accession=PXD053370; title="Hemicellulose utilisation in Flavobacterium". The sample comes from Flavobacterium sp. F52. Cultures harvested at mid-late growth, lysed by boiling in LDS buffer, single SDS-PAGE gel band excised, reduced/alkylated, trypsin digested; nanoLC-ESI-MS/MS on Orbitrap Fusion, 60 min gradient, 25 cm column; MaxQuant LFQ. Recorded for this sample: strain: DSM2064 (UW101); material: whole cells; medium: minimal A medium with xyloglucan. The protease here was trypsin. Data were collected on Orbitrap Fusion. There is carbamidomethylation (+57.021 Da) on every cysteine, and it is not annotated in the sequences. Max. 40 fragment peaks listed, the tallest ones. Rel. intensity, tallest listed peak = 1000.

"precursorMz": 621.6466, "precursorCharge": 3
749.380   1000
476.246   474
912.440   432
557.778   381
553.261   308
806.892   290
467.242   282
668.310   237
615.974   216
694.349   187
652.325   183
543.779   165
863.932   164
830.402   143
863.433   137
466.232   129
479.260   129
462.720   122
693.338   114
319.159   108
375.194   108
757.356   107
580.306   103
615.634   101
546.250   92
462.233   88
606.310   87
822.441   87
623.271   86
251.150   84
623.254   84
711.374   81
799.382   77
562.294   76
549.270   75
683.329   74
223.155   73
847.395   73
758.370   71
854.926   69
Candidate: HLVETNKEYPVSFN(+0.98)GK 0.98
Mass error: -1.6 ppm
Cleavages seen: 14 of 15
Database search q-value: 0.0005
Protein match: Leucine--tRNA ligase (leuS, A0ABY0M2Y6)
Location: 889-904
Order not fixed by the main ion series: G15-K16
Peak annotations: 223.155 [a2] | 251.150 [b2] | 319.159 [y3] | 375.194 [y7 2+] | 466.232 [y4] | 467.242 [b8-H2O 2+] | 476.246 [b8 2+] | 479.260 [b4] | 546.250 [internal PVSFN(+0.98)] | 549.270 [b9-NH3 2+] | 553.261 [y5] | 557.778 [b9 2+] | 562.294 [b5-H2O] | 580.306 [b5] | 606.310 [b10 2+] | 615.634 [parent-H2O 3+] | 615.974 [parent-NH3 3+] | 652.325 [y6] | 694.349 [b6] | 749.380 [y7] | 757.356 [y13 2+] | 806.892 [y14 2+] | 822.441 [b7] | 830.402 [b14 2+] | 854.926 [y15-NH3 2+] | 863.433 [y15 2+] | 863.932 [y15 2+ isotope] | 912.440 [y8]